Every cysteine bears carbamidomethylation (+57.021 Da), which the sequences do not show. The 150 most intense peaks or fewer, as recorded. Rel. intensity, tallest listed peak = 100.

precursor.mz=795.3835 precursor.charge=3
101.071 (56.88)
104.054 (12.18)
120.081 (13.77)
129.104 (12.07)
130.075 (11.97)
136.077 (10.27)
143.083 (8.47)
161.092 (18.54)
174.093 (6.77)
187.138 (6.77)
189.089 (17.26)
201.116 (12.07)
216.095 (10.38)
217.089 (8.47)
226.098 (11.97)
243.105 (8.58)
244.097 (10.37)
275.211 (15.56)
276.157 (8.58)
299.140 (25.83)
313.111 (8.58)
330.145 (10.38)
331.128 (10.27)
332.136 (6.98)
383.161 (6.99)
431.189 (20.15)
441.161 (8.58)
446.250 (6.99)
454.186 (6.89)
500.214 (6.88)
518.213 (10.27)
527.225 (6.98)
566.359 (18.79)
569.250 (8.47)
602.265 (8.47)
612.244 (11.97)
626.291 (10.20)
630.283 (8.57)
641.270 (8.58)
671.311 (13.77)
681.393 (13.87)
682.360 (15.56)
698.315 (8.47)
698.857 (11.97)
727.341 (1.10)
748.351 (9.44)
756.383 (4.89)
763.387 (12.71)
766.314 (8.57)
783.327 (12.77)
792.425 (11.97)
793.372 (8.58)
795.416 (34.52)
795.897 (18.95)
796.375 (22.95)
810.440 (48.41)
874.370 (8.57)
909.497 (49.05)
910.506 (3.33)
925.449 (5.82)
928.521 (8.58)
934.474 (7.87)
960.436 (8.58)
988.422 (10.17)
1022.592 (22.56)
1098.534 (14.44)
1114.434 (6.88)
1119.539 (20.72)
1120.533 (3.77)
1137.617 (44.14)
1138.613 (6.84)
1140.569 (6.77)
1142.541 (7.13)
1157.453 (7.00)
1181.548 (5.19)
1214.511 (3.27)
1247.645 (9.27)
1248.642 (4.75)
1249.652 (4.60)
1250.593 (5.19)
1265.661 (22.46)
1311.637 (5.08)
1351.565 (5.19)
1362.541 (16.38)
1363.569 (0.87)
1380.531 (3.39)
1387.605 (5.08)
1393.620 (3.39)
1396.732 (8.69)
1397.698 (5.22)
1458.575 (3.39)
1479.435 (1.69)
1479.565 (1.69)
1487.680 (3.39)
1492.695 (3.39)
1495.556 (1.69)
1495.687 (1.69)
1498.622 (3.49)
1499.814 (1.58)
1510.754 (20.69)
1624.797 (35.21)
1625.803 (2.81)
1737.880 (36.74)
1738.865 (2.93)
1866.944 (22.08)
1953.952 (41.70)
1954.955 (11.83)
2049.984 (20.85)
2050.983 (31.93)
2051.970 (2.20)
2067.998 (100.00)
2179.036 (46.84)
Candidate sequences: {"TSQNSELNNMQDLVEDYKKK": "99%"}
PTMs: none | Bond coverage: 17 of 19 | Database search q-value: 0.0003 | Protein match: Keratin, type II cytoskeletal 2 epidermal (KRT2, P35908) | Species: Homo sapiens | Observed mass: 2383.129 Da
Peaks accounted for: y17 2068.00 | imm Q 101.07 | y7 909.50 | y6 810.44 | y18-NH3 2179.04 | y9 1137.62 | y16 1953.95 | y14 1737.88 | y13 1624.80 | y17-NH3 2050.98 | b3-H2O 299.14 | y8 1022.59 | y10 1265.66 | y15 1866.94 | y17-H2O 2049.98 | b19++ 1119.54 | y12 1510.75 | b4 431.19 | y4 566.36 | a2 161.09 | b2 189.09 | b12 1362.54 | y2 275.21 | y18++ 1098.53 | y5 681.39 | imm M 104.05 | y1-H2O 129.10 | y11++ 698.86 | y6-H2O 792.43 | y16 isotope 1954.96 | imm Y 136.08 | b5 518.21 | b9 988.42 | y10-H2O 1247.65 | y11 1396.73 | a9 960.44 | y7-H2O++ 446.25 | b5-H2O 500.21 | y9 isotope 1138.61 | y15-NH3++ 925.45 | y10-H2O isotope 1248.64 | y10-H2O 2nd isotope 1249.65 | y7 isotope 910.51 | y13 isotope 1625.80 | y17-NH3 isotope 2051.97

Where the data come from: Material from Cucumis melo var. momordica was analysed. Recorded for this sample: material: phloem sap extracellular vesicles. Protein cleavage by trypsin. Spectra were acquired on TripleTOF 5600.